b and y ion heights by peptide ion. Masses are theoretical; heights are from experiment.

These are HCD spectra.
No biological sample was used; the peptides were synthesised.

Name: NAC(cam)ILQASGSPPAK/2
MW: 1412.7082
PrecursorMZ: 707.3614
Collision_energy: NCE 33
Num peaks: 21
147.113 5 y1
186.087 12 b2
218.150 2 y2
315.203 10 y3
346.118 54 b3
412.255 100 y4
459.202 13 b4
478.264 1 y10²⁺
499.287 6 y5
556.309 10 y6
572.286 5 b5
614.821 1 y12²⁺
643.341 23 y7
700.345 1 b6
714.378 31 y8
771.382 2 b7
842.437 25 y9
955.521 44 y10
1002.467 1 b10
1068.605 14 y11
1228.635 6 y12

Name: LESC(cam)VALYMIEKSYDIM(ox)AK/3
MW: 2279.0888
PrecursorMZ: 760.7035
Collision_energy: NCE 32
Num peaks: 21
147.113 43 y1
218.150 18 y2
243.134 100 b2
297.152 12 y5²⁺
330.166 15 b3
365.185 18 y3
478.269 24 y4
593.296 13 y5
607.310 12 y10²⁺
672.831 23 y11²⁺
754.362 41 y12²⁺
810.904 13 y13²⁺
843.392 45 y7
846.423 61 y14²⁺
895.957 21 y15²⁺
971.487 20 y8
1019.488 23 y17²⁺
1100.529 37 y9
1213.613 27 y10
1344.654 31 y11
1507.717 24 y12

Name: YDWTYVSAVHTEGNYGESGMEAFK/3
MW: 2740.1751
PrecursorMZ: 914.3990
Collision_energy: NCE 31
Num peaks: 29
147.113 48 y1
279.098 87 b2
294.181 75 y2
365.218 70 y3
465.177 31 b3
494.261 67 y4
566.225 39 b4
625.301 28 y5
682.323 51 y6
769.355 71 y7
828.852 100 y15²⁺
878.386 21 y16²⁺
898.398 20 y8
913.904 13 y17²⁺
955.419 97 y9
957.420 71 y18²⁺
1006.955 50 y19²⁺
1088.486 52 y20²⁺
1118.482 31 y10
1139.010 39 y21²⁺
1232.050 12 y22²⁺
1232.525 40 y11
1289.547 87 y12
1289.563 87 y23²⁺
1418.589 36 y13
1519.637 81 y14
1656.696 44 y15
1755.764 11 y16
1913.833 10 y18

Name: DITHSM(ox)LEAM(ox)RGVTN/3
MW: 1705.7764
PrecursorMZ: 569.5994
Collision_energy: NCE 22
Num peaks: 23
133.061 54 y1
229.118 8 b2
234.108 41 y2
351.150 7 b6²⁺
382.690 8 y7²⁺
390.198 2 y4
407.692 8 b7²⁺
447.211 2 y8²⁺
472.213 19 b8²⁺
503.753 5 y9²⁺
507.732 5 b9²⁺
546.299 5 y5
581.249 4 b10²⁺
659.300 4 b11²⁺
687.811 6 b12²⁺
693.335 11 y6
701.292 11 b6
737.345 100 b13²⁺
739.840 20 y13²⁺
764.372 25 y7
787.869 90 b14²⁺
814.376 10 b7
943.419 5 b8

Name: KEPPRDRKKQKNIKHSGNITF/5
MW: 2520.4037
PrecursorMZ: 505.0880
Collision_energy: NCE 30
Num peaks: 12
166.086 100 y1
258.145 2 b2
267.134 29 y2
440.243 3 b7²⁺
540.322 3 b13³⁺
628.706 3 b15³⁺
657.717 8 b16³⁺
676.724 6 b17³⁺
714.738 96 b18³⁺
752.433 22 b19³⁺
753.437 12 b12²⁺
874.026 5 b14²⁺